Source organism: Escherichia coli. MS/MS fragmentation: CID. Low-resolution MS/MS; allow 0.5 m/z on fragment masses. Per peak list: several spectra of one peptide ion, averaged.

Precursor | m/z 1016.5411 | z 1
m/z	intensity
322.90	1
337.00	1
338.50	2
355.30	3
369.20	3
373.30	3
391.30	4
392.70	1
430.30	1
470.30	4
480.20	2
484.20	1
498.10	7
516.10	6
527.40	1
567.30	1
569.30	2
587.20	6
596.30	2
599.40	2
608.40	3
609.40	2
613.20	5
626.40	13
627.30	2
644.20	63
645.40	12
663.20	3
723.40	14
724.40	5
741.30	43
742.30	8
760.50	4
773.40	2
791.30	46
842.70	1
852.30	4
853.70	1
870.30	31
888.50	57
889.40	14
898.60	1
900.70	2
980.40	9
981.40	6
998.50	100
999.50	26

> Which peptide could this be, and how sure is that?
KPFGPVDEK
Conf.: 99%

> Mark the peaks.
mz,ion
587.20,y5
644.20,y6
791.30,y7
888.50,y8
626.40,b6
741.30,b7
870.30,b8
723.40,b7-H2O
852.30,b8-H2O
998.50,p-H2O
627.30,b6 iso1
724.40,b7-H2O iso1
742.30,b7 iso1
889.40,y8 iso1

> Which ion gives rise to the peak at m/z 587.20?
The ion observed at m/z 587.20 is y5. It represents the last 5 residues (PVDEK), charge 1+.

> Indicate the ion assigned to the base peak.
The ion p-H2O accounts for m/z 998.50: the whole peptide after loss of water.

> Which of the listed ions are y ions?
y5, y6, y7 and y8.